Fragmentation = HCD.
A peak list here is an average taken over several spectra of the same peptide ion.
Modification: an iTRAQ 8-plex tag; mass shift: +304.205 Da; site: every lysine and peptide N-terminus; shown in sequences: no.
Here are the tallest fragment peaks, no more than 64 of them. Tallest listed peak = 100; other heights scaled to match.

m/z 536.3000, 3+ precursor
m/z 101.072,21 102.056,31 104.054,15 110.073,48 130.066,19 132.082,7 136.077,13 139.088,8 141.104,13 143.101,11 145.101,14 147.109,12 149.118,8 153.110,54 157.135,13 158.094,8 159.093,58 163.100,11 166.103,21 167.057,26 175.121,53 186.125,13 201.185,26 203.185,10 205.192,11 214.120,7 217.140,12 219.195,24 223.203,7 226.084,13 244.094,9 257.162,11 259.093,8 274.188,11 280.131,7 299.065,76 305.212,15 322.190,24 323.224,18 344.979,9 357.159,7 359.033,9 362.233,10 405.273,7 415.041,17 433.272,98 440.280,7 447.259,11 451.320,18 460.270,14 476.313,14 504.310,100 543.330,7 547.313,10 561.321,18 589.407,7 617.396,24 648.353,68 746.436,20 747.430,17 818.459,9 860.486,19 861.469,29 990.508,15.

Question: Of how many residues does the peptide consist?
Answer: 11 residues long.

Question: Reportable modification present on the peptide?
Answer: Modifications to report: none.

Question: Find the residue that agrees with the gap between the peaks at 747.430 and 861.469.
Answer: The residue matching the gap of 114.039 is asparagine (N), residue mass 114.043.

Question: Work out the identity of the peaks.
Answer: 101.072: imm(Q); 102.056: imm(E); 158.094: y1-NH3; 159.093: imm(W); 175.121: y1; 186.125: internal NV-CO; 214.120: internal NV; 226.084: internal EN-H2O; 244.094: internal EN; 257.162: y2-NH3; 274.188: y2; 305.212: whole tag; 405.273: a1; 433.272: b1; 460.270: y3; 476.313: a2; 504.310: b2; 561.321: y4; 589.407: a3; 617.396: b3; 648.353: y5; 746.436: b4; 747.430: y6; 860.486: b5; 861.469: y7; 990.508: y8

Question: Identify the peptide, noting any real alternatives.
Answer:
- QALENVSTWVR - 99%

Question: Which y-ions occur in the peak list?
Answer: y1, y2, y3, y4, y5, y6, y7 and y8.

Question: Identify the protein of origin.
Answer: Protein HemX (hemX, P09127), residues 304 to 314.